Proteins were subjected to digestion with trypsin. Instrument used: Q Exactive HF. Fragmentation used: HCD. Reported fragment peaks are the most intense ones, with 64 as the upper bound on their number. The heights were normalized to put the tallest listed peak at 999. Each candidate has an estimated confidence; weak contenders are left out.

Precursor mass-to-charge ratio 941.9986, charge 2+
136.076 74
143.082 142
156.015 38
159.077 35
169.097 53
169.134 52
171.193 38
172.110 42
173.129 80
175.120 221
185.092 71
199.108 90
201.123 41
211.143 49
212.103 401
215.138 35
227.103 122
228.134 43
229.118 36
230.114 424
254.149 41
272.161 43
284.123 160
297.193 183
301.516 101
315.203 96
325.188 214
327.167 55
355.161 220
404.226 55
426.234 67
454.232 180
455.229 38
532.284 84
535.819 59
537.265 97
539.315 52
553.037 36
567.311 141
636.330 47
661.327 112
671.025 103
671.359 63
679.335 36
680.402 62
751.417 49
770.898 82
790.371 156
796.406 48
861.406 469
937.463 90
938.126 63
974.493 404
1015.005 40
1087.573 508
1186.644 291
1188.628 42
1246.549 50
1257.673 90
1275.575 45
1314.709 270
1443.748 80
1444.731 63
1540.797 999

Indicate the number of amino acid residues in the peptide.
The peptide is 19 residues long.

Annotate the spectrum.
143.082 b2; 159.077 int AS; 173.129 int SL-CO; 175.120 y1; 199.108 int PE-CO; 201.123 int SL; 211.143 int LP; 212.103 b3-H2O; 227.103 int PE; 228.134 int GAV; 230.114 b3; 254.149 int ASL-H2O; 272.161 int ASL; 284.123 int PEG; 325.188 b4-H2O; 355.161 int PEGA; 404.226 y4; 454.232 int PEGAV; 532.284 y5; 567.311 int PEGAVL; 661.327 y6; 679.335 b8-H2O; 770.898 y15++; 790.371 y7; 861.406 y8; 974.493 y9; 1087.573 y10; 1186.644 y11; 1257.673 y12; 1314.709 y13; 1443.748 y14; 1540.797 y15

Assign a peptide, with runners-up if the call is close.
AASLPEGAVLIAEEQTAGR (99%)

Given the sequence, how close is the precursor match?
The m/z should be 941.9971 in theory, so the error is +1.6 ppm.

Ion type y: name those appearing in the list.
y1, y4, y5, y6, y7, y8, y9, y10, y11, y12, y13, y14 and y15.